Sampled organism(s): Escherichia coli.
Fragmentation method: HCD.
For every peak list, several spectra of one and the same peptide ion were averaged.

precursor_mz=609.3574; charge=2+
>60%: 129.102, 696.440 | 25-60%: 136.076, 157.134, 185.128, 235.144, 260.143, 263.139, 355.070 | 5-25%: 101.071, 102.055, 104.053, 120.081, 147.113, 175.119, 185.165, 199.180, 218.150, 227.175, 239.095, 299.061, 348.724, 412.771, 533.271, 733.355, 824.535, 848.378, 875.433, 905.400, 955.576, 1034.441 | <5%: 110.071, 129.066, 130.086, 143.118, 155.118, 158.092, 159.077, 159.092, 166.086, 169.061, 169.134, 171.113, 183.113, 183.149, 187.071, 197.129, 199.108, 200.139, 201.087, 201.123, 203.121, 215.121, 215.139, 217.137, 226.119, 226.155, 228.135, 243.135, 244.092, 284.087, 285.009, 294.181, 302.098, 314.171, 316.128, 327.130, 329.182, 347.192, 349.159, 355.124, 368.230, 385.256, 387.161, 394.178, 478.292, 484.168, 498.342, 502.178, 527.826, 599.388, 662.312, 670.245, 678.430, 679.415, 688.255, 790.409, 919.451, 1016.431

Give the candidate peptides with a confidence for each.
YVMKPTLPIR, probability 0.99

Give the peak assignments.
104.053 immonium M, 136.076 immonium Y, 158.092 y1-NH3, 175.119 y1, 235.144 a2, 263.139 b2, 348.724 y6++, 368.230 y3-NH3, 385.256 y3, 394.178 b3, 412.771 y7++, 478.292 y8++, 498.342 y4, 527.826 y9++, 599.388 y5, 678.430 y6-H2O, 679.415 y6-NH3, 696.440 y6, 824.535 y7, 955.576 y8

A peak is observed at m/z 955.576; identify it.
The peak at m/z 955.576 comes from y8, that is, the last 8 residues (MKPTLPIR), charge 1+.